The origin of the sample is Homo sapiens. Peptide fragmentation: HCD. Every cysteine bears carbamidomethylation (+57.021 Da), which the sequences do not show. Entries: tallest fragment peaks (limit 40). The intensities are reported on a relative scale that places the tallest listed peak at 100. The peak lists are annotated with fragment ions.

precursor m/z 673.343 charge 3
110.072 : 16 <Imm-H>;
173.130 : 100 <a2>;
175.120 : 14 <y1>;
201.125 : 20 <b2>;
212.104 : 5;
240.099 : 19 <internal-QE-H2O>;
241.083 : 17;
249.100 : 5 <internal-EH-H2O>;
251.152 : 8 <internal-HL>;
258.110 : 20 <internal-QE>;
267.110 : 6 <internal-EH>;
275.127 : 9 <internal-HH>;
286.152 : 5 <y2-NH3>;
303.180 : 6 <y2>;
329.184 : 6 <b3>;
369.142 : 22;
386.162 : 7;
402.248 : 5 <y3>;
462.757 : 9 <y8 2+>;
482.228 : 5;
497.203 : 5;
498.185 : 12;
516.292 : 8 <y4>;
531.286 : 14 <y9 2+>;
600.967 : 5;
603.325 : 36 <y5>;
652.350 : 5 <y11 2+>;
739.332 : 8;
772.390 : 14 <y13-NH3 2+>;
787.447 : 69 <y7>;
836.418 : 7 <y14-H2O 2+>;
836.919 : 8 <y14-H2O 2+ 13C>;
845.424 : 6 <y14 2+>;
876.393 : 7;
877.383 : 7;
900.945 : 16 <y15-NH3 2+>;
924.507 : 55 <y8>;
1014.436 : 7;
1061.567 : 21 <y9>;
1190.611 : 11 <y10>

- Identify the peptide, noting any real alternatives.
    SLQEQEIEHHLASNVQR - 0.99

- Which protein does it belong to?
  Coiled-coil domain-containing protein 50 (CCDC50, Q8IVM0), residues 32 to 48.

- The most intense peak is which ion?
  The signal at m/z 173.130 is annotated a2: the first 2 residues (SL), charge 1+, minus CO.

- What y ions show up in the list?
  y1, y2, y3, y4, y5, y7, y8, y9, y10, y11 and y14.